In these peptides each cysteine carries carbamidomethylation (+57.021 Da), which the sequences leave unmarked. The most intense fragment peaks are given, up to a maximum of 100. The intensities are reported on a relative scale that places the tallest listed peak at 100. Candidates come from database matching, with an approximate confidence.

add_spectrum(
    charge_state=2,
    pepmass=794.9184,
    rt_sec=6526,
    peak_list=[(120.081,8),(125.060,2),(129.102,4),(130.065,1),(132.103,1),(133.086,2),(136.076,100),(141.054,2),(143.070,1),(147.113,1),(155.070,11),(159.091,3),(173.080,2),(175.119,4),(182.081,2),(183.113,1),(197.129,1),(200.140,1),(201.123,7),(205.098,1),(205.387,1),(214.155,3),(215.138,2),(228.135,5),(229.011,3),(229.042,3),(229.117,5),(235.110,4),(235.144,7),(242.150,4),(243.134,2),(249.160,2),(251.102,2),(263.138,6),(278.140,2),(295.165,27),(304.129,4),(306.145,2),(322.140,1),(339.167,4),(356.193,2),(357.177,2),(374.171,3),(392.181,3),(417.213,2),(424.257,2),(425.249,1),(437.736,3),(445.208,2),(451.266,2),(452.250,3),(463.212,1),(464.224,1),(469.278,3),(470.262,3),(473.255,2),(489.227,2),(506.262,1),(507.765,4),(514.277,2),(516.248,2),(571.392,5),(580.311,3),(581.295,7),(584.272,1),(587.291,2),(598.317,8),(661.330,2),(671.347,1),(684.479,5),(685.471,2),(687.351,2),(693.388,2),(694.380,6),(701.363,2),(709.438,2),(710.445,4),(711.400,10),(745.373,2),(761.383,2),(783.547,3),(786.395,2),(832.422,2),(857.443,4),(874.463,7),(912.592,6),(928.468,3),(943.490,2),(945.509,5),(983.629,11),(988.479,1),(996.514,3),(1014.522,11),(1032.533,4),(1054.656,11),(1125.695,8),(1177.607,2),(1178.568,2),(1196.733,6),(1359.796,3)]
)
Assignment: QINLELYASYVYL - 99%
Monoisotopic mass: 1587.8185 Da; Error: +2.4 ppm; Bonds covered: 10 of 12; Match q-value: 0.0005; Measured neutral mass: 1587.822 Da; Peptide ends: one end was not made by the enzyme
Interpreted peaks:
132.10: y_1
136.08: imm(Y)
200.14: int IN-CO
214.16: a_2
215.14: int LE-CO
228.14: int IN
235.11: int YA
235.14: int YV-CO
242.15: b_2
243.13: int LE
251.10: int SY
263.14: int YV
295.17: y_2
304.13: int YAS-H2O
322.14: int YAS
339.17: b_3-NH3
356.19: b_3
357.18: int NLE
451.27: b_4-H2O
452.25: b_4-NH3
469.28: b_4
470.26: int INLE
580.31: b_5-H2O
581.30: b_5-NH3
598.32: b_5
693.39: b_6-H2O
694.38: b_6-NH3
711.40: b_6
786.40: parent-NH3++
857.44: b_7-NH3
874.46: b_7
928.47: b_8-NH3
945.51: b_8
1014.52: b_9-H2O
1032.53: b_9
1177.61: b_10-H2O
1178.57: b_10-NH3

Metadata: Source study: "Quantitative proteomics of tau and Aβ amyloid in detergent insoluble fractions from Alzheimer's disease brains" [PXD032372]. Source organism: Homo sapiens. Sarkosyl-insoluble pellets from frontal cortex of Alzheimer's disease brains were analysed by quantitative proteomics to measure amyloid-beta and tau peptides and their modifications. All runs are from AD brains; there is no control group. Conditions of this sample: material: frontal cortex; clinical group: Alzheimer's disease. Enzyme: trypsin. Spectra were recorded on Orbitrap Eclipse using HCD fragmentation.